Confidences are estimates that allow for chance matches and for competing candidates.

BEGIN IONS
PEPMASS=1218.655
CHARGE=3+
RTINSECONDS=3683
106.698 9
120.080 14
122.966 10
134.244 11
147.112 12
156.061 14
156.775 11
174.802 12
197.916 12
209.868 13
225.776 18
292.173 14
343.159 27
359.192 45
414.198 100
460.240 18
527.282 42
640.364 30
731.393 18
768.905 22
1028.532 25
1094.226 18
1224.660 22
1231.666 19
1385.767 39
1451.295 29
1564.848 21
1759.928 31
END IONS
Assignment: DINALLNPEVKQAEFVISSTVGEQVIKATVTPDK
Reliability: very likely
Chemical formula: C162H269N41O54
Matched intensity: 57%
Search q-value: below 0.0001
Neutral mass: 3652.943 Da
Stretches of unproven order: D1-N3, N7-I17, S18-V21, G22-K27, A28-V30, P32-D33
Fragment assignments:
* 120.080 = immonium F
* 147.112 = y1
* 343.159 = b3
* 359.192 = y3
* 414.198 = b4
* 460.240 = y4
* 527.282 = b5
* 640.364 = b6
* 731.393 = y7
* 1385.767 = y13
* 1759.928 = y17

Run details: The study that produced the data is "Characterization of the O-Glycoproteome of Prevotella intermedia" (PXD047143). This one is from Prevotella intermedia ATCC 25611 = DSM 20706. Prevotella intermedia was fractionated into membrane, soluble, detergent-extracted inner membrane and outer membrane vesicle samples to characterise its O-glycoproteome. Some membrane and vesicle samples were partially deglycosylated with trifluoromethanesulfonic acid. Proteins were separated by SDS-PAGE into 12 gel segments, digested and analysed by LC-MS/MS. Sample conditions: strain: ATCC 25611. Protease used: trypsin. MS/MS acquired on Orbitrap Fusion Lumos.